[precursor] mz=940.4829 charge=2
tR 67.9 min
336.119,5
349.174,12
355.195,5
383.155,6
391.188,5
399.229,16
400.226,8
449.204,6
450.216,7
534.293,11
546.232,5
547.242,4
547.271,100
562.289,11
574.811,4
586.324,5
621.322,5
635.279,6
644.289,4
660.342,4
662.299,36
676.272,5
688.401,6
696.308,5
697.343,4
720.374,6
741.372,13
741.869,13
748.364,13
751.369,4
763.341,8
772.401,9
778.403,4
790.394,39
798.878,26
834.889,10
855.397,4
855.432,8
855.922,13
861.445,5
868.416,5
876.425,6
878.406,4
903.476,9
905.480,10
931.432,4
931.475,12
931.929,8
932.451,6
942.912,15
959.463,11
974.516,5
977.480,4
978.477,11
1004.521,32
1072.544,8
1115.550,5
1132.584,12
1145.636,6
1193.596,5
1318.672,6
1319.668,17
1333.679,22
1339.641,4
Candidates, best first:
- GIIDYWQTIKDPTSDK [99%]
Modifications: none
Molecular formula: C85H130N20O28
Calculated monoisotopic mass: 1878.9363 Da
Mass error: +7.9 ppm
Intensity explained: 64%
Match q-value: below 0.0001
Order taken from the database: G1-I2, S14-K16
Peak identities:
336.119,5 <?>
349.174,12 <y(3)>
355.195,5 <?>
383.155,6 <?>
391.188,5 <?>
399.229,16 <b(4)>
400.226,8 <?>
449.204,6 <?>
450.216,7 <y(4)>
534.293,11 <a(5)>
546.232,5 <?>
547.242,4 <?>
547.271,100 <y(5)>
562.289,11 <b(5)>
574.811,4 <?>
586.324,5 <?>
621.322,5 <?>
635.279,6 <?>
644.289,4 <y(6)-H2O>
660.342,4 <?>
662.299,36 <y(6)>
676.272,5 <?>
688.401,6 <?>
696.308,5 <?>
697.343,4 <?>
720.374,6 <a(6)>
741.372,13 <y(12)++>
741.869,13 <y(12)++ isotope>
748.364,13 <b(6)>
751.369,4 <?>
763.341,8 <?>
772.401,9 <?>
778.403,4 <?>
790.394,39 <y(7)>
798.878,26 <y(13)++>
834.889,10 <?>
855.397,4 <?>
855.432,8 <y(14)++>
855.922,13 <?>
861.445,5 <?>
868.416,5 <?>
876.425,6 <b(7)>
878.406,4 <?>
903.476,9 <y(8)>
905.480,10 <?>
931.432,4 <?>
931.475,12 <precursor-H2O++>
931.929,8 <?>
932.451,6 <?>
942.912,15 <?>
959.463,11 <b(8)-H2O>
974.516,5 <?>
977.480,4 <b(8)>
978.477,11 <?>
1004.521,32 <y(9)>
1072.544,8 <b(9)-H2O>
1115.550,5 <y(10)-NH3>
1132.584,12 <y(10)>
1145.636,6 <?>
1193.596,5 <?>
1318.672,6 <y(11)>
1319.668,17 <?>
1333.679,22 <b(11)>
1339.641,4 <?>

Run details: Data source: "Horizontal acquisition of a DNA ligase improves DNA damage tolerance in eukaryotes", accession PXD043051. Sample source (organism): Adineta vaga. Conditions of this sample: material: whole animal soluble protein extract. Protease used: trypsin. MS instrument: timsTOF Pro.